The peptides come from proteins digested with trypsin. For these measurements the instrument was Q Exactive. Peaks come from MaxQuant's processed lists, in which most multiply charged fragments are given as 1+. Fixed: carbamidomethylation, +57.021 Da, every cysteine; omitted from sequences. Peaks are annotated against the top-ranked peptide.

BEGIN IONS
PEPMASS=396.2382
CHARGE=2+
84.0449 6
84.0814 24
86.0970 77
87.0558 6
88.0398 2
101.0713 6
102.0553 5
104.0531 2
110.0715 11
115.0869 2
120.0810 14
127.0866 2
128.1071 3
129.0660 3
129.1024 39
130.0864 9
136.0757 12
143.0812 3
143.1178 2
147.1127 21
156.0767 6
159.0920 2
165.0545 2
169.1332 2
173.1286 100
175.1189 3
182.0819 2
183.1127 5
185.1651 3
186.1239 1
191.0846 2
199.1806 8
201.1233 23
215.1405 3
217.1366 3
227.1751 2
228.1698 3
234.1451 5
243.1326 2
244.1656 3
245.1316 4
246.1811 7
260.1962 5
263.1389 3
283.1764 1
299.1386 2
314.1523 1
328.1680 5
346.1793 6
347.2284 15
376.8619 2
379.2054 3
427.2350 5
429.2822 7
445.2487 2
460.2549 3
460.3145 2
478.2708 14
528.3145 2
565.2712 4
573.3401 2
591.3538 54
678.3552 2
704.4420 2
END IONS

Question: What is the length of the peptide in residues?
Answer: Its length is 7 residues.

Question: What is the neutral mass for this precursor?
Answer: 790.462 Da, where the mass equals 2 times (m/z − 1.00728).

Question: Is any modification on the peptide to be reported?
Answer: The answer is no.

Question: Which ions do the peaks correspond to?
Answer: 147.1127 -> y1, 246.1811 -> y2, 347.2284 -> y3, 478.2708 -> y4, 591.3538 -> y5, 704.4420 -> y6, 201.1233 -> b2, 445.2487 -> b4, 129.1024 -> y1-H2O, 130.0864 -> y1-NH3, 228.1698 -> y2-H2O, 460.2549 -> y4-H2O, 573.3401 -> y5-H2O, 183.1127 -> b2-H2O, 427.2350 -> b4-H2O, 173.1286 -> a2, 199.1806 -> internal-LL-CO, 217.1366 -> internal-LM-CO, 227.1751 -> internal-LL, 245.1316 -> internal-LM, 328.1680 -> internal-LMT-H2O, 346.1793 -> internal-LMT, 84.0814 -> Imm-K-NH3, 86.0970 -> Imm-L/I, 104.0531 -> Imm-M

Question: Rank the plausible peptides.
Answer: SLLMTVK
Posterior probability: 0.99
Close rivals: none close

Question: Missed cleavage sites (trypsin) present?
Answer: No site was missed.